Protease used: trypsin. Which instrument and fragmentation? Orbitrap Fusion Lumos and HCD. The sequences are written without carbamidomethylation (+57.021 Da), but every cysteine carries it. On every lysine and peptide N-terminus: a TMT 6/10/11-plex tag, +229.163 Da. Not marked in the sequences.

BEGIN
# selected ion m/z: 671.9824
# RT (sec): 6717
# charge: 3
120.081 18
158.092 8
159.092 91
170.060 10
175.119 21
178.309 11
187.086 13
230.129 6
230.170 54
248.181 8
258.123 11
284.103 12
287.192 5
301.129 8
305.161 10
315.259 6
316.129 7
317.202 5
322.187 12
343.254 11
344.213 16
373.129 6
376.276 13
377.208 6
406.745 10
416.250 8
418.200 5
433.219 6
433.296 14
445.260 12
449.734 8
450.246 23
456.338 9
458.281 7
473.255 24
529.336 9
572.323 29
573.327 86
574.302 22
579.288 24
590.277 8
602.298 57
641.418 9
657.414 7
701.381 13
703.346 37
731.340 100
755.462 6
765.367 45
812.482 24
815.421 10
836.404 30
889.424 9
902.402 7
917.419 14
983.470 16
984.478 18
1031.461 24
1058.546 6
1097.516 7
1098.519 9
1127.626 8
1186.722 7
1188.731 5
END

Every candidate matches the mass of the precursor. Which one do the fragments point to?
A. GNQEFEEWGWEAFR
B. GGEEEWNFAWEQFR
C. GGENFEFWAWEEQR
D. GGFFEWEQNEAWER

B (GGEEEWNFAWEQFR).

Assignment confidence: 0.99
Identified fragments: 120.081 is imm F, 158.092 is y1-NH3, 159.092 is imm W, 175.119 is y1, 230.129 is internal-AW-CO, 230.170 is whole tag, 258.123 is internal-AW, 287.192 is b1, 301.129 is internal-WN, 305.161 is y2-NH3, 316.129 is internal-EW, 322.187 is y2, 344.213 is b2, 433.219 is y3-NH3, 445.260 is a3, 450.246 is y3, 473.255 is b3, 574.302 is a4, 579.288 is y4, 602.298 is b4, 703.346 is a5, 731.340 is b5, 765.367 is y5, 836.404 is y6, 889.424 is a6, 917.419 is b6, 983.470 is y7, 984.478 is y7 iso1, 1031.461 is b7, 1097.516 is y8, 1098.519 is y8 iso1